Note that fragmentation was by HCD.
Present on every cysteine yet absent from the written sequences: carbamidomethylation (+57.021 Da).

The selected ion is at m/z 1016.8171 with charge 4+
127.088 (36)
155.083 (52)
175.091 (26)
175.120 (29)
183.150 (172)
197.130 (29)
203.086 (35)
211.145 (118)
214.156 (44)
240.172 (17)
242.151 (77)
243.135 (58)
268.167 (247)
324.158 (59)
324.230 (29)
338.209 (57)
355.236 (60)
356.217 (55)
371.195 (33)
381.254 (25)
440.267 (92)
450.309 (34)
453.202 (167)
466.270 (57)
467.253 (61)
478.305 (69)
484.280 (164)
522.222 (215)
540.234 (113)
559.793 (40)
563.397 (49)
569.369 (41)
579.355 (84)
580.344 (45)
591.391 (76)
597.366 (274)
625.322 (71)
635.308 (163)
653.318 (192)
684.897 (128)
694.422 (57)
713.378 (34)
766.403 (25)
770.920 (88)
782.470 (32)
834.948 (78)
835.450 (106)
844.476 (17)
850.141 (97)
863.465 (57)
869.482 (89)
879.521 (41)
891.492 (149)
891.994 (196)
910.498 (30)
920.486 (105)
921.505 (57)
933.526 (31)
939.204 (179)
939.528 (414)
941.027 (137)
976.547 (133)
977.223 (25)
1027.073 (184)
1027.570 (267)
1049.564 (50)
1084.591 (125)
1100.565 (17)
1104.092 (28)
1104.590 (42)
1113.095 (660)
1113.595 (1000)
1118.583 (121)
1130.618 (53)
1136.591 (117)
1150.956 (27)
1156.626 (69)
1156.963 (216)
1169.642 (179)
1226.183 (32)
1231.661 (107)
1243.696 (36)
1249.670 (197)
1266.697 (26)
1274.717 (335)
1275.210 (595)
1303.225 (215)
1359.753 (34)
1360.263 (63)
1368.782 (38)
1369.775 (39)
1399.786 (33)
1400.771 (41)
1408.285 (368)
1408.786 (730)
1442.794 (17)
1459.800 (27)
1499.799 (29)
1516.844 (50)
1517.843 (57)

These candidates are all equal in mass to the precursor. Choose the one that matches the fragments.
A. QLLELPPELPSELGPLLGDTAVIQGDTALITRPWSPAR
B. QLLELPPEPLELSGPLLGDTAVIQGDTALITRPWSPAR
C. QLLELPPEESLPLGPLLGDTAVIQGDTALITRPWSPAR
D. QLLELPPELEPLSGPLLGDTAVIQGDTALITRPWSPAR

C, namely QLLELPPEESLPLGPLLGDTAVIQGDTALITRPWSPAR.

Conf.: secure, 99%
Fragment ions: 175.12 is y1, 713.38 is y6, 869.48 is y7, 1368.78 is y12, 684.90 is y12^2, 770.92 is y14^2, 834.95 is y15^2, 891.49 is y16^2, 941.03 is y17^2, 976.55 is y18^2, 1027.07 is y19^2, 1084.59 is y20^2, 1113.10 is y21^2, 1169.64 is y22^2, 1226.18 is y23^2, 1274.72 is y24^2, 850.14 is y24^3, 1303.23 is y25^2, 1359.75 is y26^2, 1408.29 is y27^2, 939.20 is y27^3, 1156.63 is y33^3, 242.15 is b2, 355.24 is b3, 484.28 is b4, 597.37 is b5, 694.42 is b6, 1049.56 is b9, 1136.59 is b10, 1249.67 is b11, 1459.80 is b13, 1516.84 is b14, 1104.09 is y21-H2O^2, 1104.59 is y21-NH3^2, 1399.79 is y27-NH3^2, 338.21 is b3-NH3, 466.27 is b4-H2O, 467.25 is b4-NH3, 579.36 is b5-H2O, 580.34 is b5-NH3, 1118.58 is b10-H2O, 1231.66 is b11-H2O, 1442.79 is b13-NH3, 1499.80 is b14-NH3, 214.16 is a2, 569.37 is a5, 127.09 is internal GP-CO, 155.08 is internal GP, 183.15 is internal LP-CO, 211.15 is internal LP, 243.14 is internal LE, 268.17 is internal PLG, 324.16 is internal PPE, 324.23 is internal LPL, 356.22 is internal LLE, 381.25 is internal LPLG, 453.20 is internal PPEE, 478.31 is internal PLGPL, 540.23 is internal PPEES, 591.39 is internal PLGPLL, 653.32 is internal PPEESL, 835.45 is y15^2 13C, 891.99 is y16^2 13C, 1027.57 is y19^2 13C, 1113.60 is y21^2 13C, 1156.96 is y33^3 13C, 1275.21 is y24^2 13C, 1360.26 is y26^2 13C, 1369.78 is y12 13C, 1408.79 is y27^2 13C, 1517.84 is b14 13C